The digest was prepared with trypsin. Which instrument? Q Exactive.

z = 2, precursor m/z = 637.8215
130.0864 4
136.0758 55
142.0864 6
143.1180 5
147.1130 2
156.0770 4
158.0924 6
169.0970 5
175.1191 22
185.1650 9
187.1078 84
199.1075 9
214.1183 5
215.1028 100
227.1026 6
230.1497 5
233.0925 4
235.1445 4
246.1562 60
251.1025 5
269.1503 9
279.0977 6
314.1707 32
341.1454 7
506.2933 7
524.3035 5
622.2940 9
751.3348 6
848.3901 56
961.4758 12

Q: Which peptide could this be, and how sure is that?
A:
1. DVVLPENFDAR 0.99

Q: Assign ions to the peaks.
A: y1-NH3 (158.0924), y1 (175.1191), a2 (187.1078), PE-CO internal (199.1075), b2 (215.1028), PE internal (227.1026), y2 (246.1562), b3 (314.1707), PEN internal (341.1454), b5-H2O (506.2933), b5 (524.3035), y5 (622.2940), y6 (751.3348), y7 (848.3901), y8 (961.4758)

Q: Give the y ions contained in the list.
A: y1, y2, y5, y6, y7 and y8.